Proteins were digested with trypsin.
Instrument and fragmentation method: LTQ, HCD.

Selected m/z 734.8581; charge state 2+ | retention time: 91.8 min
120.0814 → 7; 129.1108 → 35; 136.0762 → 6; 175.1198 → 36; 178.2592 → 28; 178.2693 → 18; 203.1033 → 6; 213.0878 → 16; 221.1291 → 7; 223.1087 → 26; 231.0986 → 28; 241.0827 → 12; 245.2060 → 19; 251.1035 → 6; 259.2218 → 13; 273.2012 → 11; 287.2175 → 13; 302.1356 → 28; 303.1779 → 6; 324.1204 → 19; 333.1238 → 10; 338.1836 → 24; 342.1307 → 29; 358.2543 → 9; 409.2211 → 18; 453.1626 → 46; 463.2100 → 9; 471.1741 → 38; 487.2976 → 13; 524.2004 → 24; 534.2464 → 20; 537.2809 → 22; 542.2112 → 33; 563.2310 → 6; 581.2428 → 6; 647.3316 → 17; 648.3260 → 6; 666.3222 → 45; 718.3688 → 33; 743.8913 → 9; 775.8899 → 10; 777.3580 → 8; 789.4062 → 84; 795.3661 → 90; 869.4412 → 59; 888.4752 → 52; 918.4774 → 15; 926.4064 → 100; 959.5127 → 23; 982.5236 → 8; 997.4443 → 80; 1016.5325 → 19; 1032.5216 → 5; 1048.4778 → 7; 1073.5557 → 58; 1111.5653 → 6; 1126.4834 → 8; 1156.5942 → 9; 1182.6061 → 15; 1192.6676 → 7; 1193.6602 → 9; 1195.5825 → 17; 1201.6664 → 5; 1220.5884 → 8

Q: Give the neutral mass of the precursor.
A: (m/z − 1.00728) × 2 = 1467.702 Da.

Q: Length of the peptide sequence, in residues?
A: Peptide length = 14 residues.

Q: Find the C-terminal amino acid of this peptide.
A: The residue is arginine (R).

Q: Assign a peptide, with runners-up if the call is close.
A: FTM[Oxidation]GGAVAALAC[Carbamidomethyl]QR
ID confidence: almost certain

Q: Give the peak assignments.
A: imm F at 120.0814; y1 at 175.1198; a2 at 221.1291; y2 at 303.1779; int(M[Oxidation]GGA) at 333.1238; y3 at 463.2100; y4 at 534.2464; y11^2+ at 537.2809; b6-H2O at 563.2310; b6 at 581.2428; y5 at 647.3316; y6 at 718.3688; y7 at 789.4062; y8 at 888.4752; y9 at 959.5127; y10 at 1016.5325; y11 at 1073.5557; y12-CH4SO at 1156.5942; y12 at 1220.5884

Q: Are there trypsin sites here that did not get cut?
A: No site was missed.